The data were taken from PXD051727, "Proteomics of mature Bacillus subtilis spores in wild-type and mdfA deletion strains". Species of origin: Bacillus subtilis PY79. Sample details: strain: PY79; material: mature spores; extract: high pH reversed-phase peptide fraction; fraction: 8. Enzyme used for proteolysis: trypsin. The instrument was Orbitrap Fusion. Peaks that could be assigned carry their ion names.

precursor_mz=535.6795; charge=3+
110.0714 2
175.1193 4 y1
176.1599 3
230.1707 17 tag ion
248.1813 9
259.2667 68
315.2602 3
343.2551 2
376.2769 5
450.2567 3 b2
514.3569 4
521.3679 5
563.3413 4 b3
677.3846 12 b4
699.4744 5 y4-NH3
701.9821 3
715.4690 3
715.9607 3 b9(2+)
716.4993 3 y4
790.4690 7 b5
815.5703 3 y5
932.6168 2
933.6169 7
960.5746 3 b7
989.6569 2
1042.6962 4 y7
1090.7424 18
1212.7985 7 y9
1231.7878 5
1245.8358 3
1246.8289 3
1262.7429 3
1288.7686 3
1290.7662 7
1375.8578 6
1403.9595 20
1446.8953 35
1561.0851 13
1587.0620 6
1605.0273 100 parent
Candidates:
#1 (+229.16)-YGINIVAIK(+229.16)R | strong, 90%
Mods: a TMT 6/10/11-plex tag on the N-terminus and a TMT 6/10/11-plex tag on K9 | Chemical formula: C69[13C]8H131N17[15N]2O17 | Calculated monoisotopic mass: 1604.0179 Da | Matched intensity: 42% | Cleavages seen: 8 of 9 | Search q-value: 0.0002 | Organism: Bacillus subtilis | Observed mass: 1604.017 Da | Residues the ladder does not order: I8-K9